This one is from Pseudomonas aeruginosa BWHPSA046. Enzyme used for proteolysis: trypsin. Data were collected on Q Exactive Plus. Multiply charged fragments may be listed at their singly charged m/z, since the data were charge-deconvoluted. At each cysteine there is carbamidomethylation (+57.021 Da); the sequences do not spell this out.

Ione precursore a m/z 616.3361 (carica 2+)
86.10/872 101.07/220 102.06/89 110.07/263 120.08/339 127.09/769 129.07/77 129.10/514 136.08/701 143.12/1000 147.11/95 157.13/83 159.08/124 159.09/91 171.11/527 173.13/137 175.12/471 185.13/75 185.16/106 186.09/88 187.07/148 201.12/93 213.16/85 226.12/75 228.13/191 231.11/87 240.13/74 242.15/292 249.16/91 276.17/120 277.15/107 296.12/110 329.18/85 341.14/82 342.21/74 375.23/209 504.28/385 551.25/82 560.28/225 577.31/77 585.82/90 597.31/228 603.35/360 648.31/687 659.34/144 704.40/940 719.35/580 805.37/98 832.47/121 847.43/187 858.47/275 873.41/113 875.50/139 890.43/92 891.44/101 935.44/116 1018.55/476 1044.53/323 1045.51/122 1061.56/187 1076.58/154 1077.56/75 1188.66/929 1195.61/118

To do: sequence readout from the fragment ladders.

The precursor has m/z 616.3361 and charge 2+, which gives a neutral mass of 1230.658 Da.

The y series is read from the C-terminus and starts from water plus a proton (19.018):
y1 175.12: +156.10 = R
y3 375.23: +200.11 = a gap that fits L/I + S, or T + V (order open)
y4 504.28: +129.05 = E
y5 603.35: +99.07 = V
y6 704.40: +101.05 = T
y7 875.50: +171.10 = K(+43.01)
y 1061.56: +186.06 = a gap that fits W, or A + D, or E + G (order open)
MH+ - last y ion: 170.10 = a gap that fits A + V, or G + L/I (order open)

b series from the N-terminal end, starting value H+ (1.007):
b2 171.11: +170.10 = a gap that fits A + V, or G + L/I (order open)
b3 228.13: +57.02 = G

Given the precursor mass, the b ion at 228.13 and the y ion at 875.50 break bonds that are 129.04 apart: E

Together the steps give [170.10]GEK[Carbamyl]TVE[200.11]R, with each open stretch written as its mass.

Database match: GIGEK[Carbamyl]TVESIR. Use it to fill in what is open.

Gap 170.10 -> GI (170.106)
Gap 200.11 -> SI (200.116)
Whole peptide: calculated 1230.657 Da, measured 1230.658.

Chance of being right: 0.90
Ions assigned:
175.12  y(1)
375.23  y(3)
504.28  y(4)
603.35  y(5)
704.40  y(6)
875.50  y(7)
1061.56  y(9)
171.11  b(2)
228.13  b(3)
858.47  y(7)-NH3
1044.53  y(9)-NH3
143.12  a(2)
86.10  Imm-L/I
102.06  Imm-E